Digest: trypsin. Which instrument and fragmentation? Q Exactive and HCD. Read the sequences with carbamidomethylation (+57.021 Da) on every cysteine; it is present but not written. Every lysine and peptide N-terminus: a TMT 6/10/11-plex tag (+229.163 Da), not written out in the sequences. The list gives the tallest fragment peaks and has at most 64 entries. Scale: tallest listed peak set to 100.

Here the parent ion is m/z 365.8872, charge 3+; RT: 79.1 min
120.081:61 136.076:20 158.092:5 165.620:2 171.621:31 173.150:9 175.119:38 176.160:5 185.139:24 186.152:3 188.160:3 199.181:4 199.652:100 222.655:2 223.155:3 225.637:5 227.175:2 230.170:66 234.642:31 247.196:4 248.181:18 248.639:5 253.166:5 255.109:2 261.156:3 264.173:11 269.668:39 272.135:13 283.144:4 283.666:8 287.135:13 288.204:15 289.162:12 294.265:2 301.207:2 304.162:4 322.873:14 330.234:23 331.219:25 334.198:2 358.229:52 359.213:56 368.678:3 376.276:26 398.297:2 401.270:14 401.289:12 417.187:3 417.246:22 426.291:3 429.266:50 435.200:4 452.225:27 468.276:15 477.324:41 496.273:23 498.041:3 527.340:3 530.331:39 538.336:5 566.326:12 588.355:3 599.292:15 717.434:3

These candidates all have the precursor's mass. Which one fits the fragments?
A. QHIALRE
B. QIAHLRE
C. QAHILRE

Select C (QAHILRE). Count of matched b and y ions: 3 for A, 3 for B and 8 for C.

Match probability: 0.90
Fragment assignments:
* 230.170 = intact tag
* 283.666 = b3(2+)
* 287.135 = y2-NH3
* 304.162 = y2
* 330.234 = a1
* 334.198 = y5(2+)
* 358.229 = b1
* 401.270 = a2
* 417.246 = y3
* 429.266 = b2
* 530.331 = y4
* 566.326 = b3